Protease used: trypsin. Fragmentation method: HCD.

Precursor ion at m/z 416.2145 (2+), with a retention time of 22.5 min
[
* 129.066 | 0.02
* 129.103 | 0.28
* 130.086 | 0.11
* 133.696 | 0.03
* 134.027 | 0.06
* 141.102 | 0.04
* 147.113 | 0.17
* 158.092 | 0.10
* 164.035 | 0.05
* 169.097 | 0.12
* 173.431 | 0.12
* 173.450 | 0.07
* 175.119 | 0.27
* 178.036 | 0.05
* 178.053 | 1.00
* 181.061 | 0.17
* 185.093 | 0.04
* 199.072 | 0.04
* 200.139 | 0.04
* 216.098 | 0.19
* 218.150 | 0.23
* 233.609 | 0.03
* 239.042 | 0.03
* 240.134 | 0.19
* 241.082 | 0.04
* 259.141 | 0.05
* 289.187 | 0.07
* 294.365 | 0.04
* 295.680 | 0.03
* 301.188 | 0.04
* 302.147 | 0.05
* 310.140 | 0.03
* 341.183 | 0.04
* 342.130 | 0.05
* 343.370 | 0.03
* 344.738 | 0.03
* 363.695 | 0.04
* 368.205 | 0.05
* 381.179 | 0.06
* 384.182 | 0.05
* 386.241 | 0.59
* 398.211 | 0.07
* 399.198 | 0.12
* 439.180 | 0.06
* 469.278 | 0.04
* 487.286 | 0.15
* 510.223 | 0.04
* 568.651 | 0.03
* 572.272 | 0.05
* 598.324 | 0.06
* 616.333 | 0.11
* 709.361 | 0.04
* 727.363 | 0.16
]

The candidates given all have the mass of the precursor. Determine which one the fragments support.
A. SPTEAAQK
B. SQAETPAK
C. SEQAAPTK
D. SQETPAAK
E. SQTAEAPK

Answer: D

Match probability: 0.99
Fragment matches: y4 386.241, y1-H2O 129.103, y2 218.150, internal-PAA 240.134, b2 216.098, y1 147.113, y7-NH3 727.363, y5 487.286, y6 616.333, y1-NH3 130.086, y3 289.187, y6-H2O 598.324, y7-H2O++ 363.695, b2-NH3 199.072, y5-H2O 469.278, internal-TPAA 341.183, y2-H2O 200.139